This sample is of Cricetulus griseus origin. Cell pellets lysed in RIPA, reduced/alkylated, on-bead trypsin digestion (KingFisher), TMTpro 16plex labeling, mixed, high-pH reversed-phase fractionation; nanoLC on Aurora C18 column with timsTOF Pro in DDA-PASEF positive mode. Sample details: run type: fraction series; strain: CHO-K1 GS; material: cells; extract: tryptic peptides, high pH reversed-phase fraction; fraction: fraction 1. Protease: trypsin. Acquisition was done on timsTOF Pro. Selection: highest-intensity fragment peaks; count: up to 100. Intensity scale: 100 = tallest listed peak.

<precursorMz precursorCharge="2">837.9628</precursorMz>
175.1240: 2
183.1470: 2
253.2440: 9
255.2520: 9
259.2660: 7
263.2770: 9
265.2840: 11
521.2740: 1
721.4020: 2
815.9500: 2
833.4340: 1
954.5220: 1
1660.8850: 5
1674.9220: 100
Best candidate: [+304.2071]-SEVTPTPLEELR
Confidence: toss-up, 60%
Observed mass: 1673.911 Da
Peak labels: 954.5220 = y8, 721.4020 = b4, 1674.9220 = parent